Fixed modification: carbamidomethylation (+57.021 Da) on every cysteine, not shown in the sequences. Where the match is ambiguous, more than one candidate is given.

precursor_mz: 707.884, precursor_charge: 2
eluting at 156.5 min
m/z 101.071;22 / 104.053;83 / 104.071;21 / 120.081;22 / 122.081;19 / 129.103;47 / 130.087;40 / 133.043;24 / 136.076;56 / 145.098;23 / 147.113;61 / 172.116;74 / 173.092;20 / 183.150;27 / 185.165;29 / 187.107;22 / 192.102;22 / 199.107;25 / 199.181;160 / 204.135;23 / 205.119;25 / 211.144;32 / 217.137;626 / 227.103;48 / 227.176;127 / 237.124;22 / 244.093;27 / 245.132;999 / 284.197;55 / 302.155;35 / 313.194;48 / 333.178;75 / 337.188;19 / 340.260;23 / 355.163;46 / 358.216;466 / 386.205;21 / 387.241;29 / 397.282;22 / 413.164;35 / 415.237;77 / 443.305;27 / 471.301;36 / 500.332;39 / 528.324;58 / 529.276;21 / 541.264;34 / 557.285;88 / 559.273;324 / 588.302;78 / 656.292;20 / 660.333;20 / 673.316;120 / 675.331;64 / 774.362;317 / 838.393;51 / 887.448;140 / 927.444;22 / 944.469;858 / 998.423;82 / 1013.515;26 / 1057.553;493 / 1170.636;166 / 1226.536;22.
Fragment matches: y1 +K = 147.113, y3 +GE = 333.178, y5 +PE = 559.273, y6 +N = 673.316, y7 +T = 774.362, y8 +I = 887.448, y9 +G = 944.469, y10 +L = 1057.553, y10²⁺ = 529.276, y11 +I = 1170.636, b2 +ML = 245.132, b3 +I = 358.216, b4 +L = 471.301, b5 +G = 528.324, y1-H2O = 129.103, y1-NH3 = 130.087, y5-H2O = 541.264, y6-NH3 = 656.292, y9-NH3 = 927.444, a2 = 217.137, a4 = 443.305, internal PE-CO = 199.107, internal LI-CO = 199.181, internal PE = 227.103, internal LI = 227.176, internal ILG = 284.197, internal LIL = 340.260, internal GITN = 386.205, internal LILG = 397.282, internal PEGE = 413.164, immonium M = 104.053
Peptide call: MLILGITNPEGEK
Chance of being right: 0.99
PTMs: none
Calculated mass: 1413.7538 Da
Explained intensity: 82%
From protein: Phosphoenolpyruvate carboxykinase, cytosolic [GTP] (PCK1, P35558)
Residues: 265-277
Order not fixed by the main ion series: M1-L2, P9-E10, G11-E12

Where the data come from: The sample was taken from Homo sapiens. Sample details: method: Q Exactive, LC-MS/MS. Ions fragmented via HCD.